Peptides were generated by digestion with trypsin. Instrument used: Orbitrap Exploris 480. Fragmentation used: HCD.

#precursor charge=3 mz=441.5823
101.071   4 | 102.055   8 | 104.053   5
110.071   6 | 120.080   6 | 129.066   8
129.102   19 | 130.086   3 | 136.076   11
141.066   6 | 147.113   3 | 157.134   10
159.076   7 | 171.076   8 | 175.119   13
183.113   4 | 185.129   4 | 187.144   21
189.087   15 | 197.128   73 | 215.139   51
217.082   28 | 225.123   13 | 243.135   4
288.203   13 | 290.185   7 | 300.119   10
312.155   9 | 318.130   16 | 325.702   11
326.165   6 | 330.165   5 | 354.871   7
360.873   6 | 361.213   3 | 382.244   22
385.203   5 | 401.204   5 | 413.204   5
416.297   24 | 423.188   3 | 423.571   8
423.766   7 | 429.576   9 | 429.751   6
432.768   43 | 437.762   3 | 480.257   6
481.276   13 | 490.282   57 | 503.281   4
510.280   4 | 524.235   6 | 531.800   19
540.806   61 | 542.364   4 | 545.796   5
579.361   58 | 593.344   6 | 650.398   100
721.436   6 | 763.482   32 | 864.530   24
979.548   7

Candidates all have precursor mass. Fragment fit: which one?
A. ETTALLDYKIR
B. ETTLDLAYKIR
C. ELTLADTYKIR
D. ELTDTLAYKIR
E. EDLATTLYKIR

Best fit: D

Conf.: 0.99
Annotation: 175.119 y1 | 288.203 y2 | 416.297 y3 | 579.361 y4 | 290.185 y4++ | 650.398 y5 | 325.702 y5++ | 763.482 y6 | 382.244 y6++ | 864.530 y7 | 432.768 y7++ | 979.548 y8 | 490.282 y8++ | 540.806 y9++ | 360.873 y9+++ | 243.135 b2 | 423.766 y7-H2O++ | 481.276 y8-H2O++ | 531.800 y9-H2O++ | 225.123 b2-H2O | 102.055 a1 | 215.139 a2 | 157.134 LA-CO internal | 185.129 LA internal | 189.087 TD-CO internal | 217.082 TD internal | 300.119 TDT-H2O internal | 312.155 LTD-H2O internal | 318.130 TDT internal | 330.165 LTD internal | 401.204 DTLA internal | 136.076 imm Y